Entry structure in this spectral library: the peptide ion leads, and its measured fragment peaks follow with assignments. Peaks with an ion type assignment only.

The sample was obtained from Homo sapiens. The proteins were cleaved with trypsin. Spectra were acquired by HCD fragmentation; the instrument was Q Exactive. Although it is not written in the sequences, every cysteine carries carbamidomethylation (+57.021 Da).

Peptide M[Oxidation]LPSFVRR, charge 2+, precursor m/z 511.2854
112.09	4	immonium R-NH3
120.08	7	immonium F
175.12	21	y(1)
197.13	3	b(2)-CH4SO
233.13	32	a(2)
261.13	3	b(2)
372.22	3	y(6)-H2O²⁺
372.71	13	y(6)-NH3²⁺
381.22	58	y(6)²⁺
437.77	6	y(7)²⁺
479.28	100	precursor-CH4SO²⁺
587.33	8	internal PSFVR
647.36	4	y(5)-NH3
664.39	3	y(5)
743.43	4	y(6)-H2O
744.41	23	y(6)-NH3
761.44	30	y(6)
783.45	3	b(7)-CH4SO
Confidence in the match: high